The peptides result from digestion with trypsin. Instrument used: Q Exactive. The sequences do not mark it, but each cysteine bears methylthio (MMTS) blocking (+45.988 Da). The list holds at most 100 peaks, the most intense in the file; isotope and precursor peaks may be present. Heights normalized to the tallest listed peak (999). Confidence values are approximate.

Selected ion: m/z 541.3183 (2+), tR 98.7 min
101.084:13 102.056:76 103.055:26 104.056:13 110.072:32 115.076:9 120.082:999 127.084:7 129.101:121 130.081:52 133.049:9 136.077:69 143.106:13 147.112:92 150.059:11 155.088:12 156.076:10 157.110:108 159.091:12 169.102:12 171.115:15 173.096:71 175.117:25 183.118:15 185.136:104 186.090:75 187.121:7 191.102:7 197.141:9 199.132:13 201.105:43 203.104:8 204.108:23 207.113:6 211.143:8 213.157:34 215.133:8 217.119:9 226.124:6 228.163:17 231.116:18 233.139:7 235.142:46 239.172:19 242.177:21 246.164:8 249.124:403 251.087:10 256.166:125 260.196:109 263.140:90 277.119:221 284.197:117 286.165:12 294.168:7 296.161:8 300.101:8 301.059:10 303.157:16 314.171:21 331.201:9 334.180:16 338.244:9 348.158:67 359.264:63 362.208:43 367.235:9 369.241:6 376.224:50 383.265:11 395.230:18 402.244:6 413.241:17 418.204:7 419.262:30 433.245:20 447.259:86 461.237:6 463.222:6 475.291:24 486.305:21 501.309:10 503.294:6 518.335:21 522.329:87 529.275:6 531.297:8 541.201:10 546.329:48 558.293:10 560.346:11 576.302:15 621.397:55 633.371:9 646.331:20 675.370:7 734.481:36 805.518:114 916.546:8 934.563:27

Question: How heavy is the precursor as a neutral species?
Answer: 1080.622 Da, which is the difference m/z − 1.00728 multiplied by 2.

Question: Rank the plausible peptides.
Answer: FEALVYVLK [0.99]

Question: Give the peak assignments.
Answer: Imm-E at 102.056, Imm-F at 120.082, y1-H2O at 129.101, Imm-Y at 136.077, y1 at 147.112, a2 at 249.124, y2 at 260.196, int. VY at 263.140, b2 at 277.119, int. ALV at 284.197, int. EAL-H2O at 296.161, int. EAL at 314.171, b3 at 348.158, y3 at 359.264, int. VYV at 362.208, int. LVY at 376.224, int. EALV at 413.241, a4 at 433.245, int. ALVY at 447.259, b4 at 461.237, int. LVYV at 475.291, y4 at 522.329, y5 at 621.397, y6 at 734.481, y7 at 805.518, y8-H2O at 916.546, y8 at 934.563

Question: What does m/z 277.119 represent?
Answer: The ion b2 gives the peak at m/z 277.119; it corresponds to the first 2 residues (FE), charge 1+.

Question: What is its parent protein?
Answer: Elongation factor Tu (KY290_018543, A0ABQ7VEH2), residues 383 to 391; number of other genes with the same peptide: 2.

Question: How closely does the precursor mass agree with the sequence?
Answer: The calculated m/z is 541.3182, so the error is +0.1 ppm.

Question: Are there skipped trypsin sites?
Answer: Missed sites: 0.